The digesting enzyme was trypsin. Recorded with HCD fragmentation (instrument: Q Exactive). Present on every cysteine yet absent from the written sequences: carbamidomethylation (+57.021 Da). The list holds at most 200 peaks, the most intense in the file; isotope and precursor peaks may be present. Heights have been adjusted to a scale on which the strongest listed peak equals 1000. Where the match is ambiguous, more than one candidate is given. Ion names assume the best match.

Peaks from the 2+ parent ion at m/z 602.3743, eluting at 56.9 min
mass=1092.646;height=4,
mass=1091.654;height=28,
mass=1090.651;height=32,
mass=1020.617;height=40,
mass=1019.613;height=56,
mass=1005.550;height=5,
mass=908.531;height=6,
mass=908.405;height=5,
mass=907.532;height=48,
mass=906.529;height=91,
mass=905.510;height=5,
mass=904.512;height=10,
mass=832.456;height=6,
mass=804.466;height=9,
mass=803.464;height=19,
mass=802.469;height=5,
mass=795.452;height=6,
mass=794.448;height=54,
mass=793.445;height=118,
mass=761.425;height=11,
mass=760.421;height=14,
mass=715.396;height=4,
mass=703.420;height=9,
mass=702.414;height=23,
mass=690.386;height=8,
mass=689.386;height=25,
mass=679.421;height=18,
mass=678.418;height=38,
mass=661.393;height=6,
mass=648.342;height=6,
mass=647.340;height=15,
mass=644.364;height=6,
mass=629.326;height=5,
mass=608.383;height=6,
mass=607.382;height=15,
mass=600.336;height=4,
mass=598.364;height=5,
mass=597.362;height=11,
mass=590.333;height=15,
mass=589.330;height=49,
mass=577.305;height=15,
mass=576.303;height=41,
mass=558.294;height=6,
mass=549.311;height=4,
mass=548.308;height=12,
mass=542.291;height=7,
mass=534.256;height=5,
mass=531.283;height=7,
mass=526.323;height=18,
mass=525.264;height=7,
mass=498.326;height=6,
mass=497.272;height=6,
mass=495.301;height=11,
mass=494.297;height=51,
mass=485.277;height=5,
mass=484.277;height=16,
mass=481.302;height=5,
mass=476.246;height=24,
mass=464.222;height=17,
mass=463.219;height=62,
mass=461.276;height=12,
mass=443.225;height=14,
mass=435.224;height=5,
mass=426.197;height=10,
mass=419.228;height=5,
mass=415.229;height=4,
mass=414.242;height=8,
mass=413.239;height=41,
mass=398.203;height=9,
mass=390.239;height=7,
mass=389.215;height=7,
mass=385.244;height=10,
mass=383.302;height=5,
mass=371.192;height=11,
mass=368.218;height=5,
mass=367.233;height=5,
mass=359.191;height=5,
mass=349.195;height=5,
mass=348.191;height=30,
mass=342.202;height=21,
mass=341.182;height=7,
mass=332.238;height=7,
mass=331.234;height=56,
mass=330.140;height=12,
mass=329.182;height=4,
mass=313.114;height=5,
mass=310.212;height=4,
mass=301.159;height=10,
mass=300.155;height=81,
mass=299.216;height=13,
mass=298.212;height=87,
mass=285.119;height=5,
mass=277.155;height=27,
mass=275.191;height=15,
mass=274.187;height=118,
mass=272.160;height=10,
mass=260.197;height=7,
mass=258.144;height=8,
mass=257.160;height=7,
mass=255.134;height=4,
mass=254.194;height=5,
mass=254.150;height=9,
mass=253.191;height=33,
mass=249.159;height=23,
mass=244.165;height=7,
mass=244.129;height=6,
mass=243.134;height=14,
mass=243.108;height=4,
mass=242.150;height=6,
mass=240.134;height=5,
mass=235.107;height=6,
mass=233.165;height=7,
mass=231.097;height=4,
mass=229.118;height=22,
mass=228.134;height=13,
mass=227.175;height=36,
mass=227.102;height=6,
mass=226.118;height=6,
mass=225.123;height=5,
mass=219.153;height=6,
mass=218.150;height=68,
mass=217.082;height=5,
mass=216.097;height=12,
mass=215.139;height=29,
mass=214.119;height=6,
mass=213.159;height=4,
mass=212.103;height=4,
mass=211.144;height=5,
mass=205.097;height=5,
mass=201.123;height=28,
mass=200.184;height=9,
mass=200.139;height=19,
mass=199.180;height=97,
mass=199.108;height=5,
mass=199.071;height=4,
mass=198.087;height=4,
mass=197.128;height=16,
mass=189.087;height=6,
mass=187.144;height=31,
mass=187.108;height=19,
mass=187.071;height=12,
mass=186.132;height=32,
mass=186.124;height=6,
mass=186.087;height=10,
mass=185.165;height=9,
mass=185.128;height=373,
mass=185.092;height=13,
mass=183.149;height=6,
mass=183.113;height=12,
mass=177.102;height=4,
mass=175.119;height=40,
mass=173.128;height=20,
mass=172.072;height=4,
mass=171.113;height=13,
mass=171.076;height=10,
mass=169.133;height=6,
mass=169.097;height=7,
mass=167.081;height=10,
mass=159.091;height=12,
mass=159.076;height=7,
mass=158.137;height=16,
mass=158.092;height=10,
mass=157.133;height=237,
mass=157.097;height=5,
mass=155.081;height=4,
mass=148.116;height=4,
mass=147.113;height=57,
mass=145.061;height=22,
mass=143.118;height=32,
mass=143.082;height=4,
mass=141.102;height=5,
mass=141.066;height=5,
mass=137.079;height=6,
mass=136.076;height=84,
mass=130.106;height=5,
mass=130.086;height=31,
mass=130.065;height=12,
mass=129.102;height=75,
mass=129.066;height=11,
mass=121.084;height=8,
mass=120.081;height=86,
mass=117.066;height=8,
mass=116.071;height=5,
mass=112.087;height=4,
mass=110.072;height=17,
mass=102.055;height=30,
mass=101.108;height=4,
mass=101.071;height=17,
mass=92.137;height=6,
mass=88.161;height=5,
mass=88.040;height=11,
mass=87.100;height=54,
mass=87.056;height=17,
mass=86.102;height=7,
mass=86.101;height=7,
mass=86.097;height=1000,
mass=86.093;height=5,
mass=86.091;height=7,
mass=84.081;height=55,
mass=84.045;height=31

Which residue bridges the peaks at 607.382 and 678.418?
The residue matching the gap of 71.036 is alanine (A), residue mass 71.037.

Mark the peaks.
147.113 → y1
218.150 → y2
331.234 → y3
494.297 → y4
607.382 → y5
678.418 → y6
793.445 → y7
906.529 → y8
1019.613 → y9
1090.651 → y10
185.128 → b2
298.212 → b3
526.323 → b5
597.362 → b6
129.102 → y1-H2O
130.086 → y1-NH3
200.139 → y2-H2O
201.123 → y2-NH3
661.393 → y6-NH3
157.133 → a2
498.326 → a5
159.076 → int(DA-CO)
187.071 → int(DA)
199.180 → int(LL-CO)
227.175 → int(LL)
229.118 → int(LD)
249.159 → int(LY-CO)
277.155 → int(LY)
300.155 → int(LDA)
342.202 → int(LLD)
348.191 → int(ALY)
390.239 → int(LYI)
413.239 → int(ALLD)
461.276 → int(ALYI)
463.219 → int(DALY)
84.081 → imm. K-NH3
86.097 → imm. L/I
88.040 → imm. D
101.108 → imm. K
136.076 → imm. Y
130.106 → y1-H2O 13C
137.079 → imm. Y 13C
148.116 → y1 13C
158.137 → a2 13C
200.184 → int(LL-CO) 13C
219.153 → y2 13C
299.216 → b3 13C
301.159 → int(LDA) 13C
332.238 → y3 13C
349.195 → int(ALY) 13C
414.242 → int(ALLD) 13C
464.222 → int(DALY) 13C
495.301 → y4 13C
598.364 → b6 13C
608.383 → y5 13C
679.421 → y6 13C
794.448 → y7 13C
795.452 → y7 13C2
907.532 → y8 13C
908.531 → y8 13C2
1020.617 → y9 13C
1091.654 → y10 13C

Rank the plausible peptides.
IALLDALYIAK, probability 99%

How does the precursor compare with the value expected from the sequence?
Theoretical m/z = 602.3710, thus error = +5.5 ppm.

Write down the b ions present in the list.
b2, b3, b5 and b6.